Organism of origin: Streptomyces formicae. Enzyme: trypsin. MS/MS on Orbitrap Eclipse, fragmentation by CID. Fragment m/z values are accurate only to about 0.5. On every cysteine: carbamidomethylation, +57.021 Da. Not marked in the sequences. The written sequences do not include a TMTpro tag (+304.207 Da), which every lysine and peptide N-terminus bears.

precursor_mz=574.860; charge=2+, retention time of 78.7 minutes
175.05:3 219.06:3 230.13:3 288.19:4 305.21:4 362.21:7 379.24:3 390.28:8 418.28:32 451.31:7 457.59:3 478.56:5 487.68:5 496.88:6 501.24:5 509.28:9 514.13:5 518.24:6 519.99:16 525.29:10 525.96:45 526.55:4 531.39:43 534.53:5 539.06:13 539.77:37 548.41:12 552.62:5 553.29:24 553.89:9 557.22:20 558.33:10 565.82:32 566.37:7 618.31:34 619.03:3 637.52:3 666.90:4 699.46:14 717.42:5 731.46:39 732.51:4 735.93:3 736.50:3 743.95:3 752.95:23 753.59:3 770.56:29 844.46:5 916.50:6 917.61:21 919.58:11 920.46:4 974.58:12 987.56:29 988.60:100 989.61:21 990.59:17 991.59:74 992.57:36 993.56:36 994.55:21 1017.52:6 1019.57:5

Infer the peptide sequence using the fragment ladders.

At charge 2+, a precursor m/z of 574.860 gives a neutral mass of 1147.705 Da.

y series, C-terminal end first, starting from the mass of water plus a proton (19.018):
y1 175.05: +156.03 = R
y3 379.24: +204.19 = a gap consistent with F + G, or G + M(+15.99)
y? 618.31: +239.07 = a stretch that the mass alone does not identify
y? 731.46: +113.15 = L/I
MH+ - last y ion: 417.25 = L/I with the terminal +304.21

b-ion series, N-terminus onward, starting at 1.007 (a proton):
b1 418.28: +417.27 = L/I with the terminal +304.21
b2 531.39: +113.11 = L/I
b4 699.46: +168.07 = a gap consistent with A + P
b5 770.56: +71.10 = A
b6 917.61: +147.05 = F
b7 974.58: +56.97 = G
Last b ion to whole peptide (MH+, less water): 156.12 = R

Reading, N- to C-terminus: LL{168.07}AFGR (unresolved stretches are given as masses). Each L may be isoleucine.

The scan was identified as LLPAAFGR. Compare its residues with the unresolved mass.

The gap of 168.07 is PA, calculated 168.090.
Total: 1147.704 Da calculated, 1147.705 Da from the precursor.

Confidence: very high
Matched peaks: 531.39 [b2] | 731.46 [y7] | 618.31 [y6] | 418.28 [b1] | 565.82 [p-H2O++] | 770.56 [b5] | 917.61 [b6] | 699.46 [b4] | 974.58 [b7] | 390.28 [a1] | 362.21 [y3-NH3] | 732.51 [y7 isotope] | 379.24 [y3] | 175.05 [y1]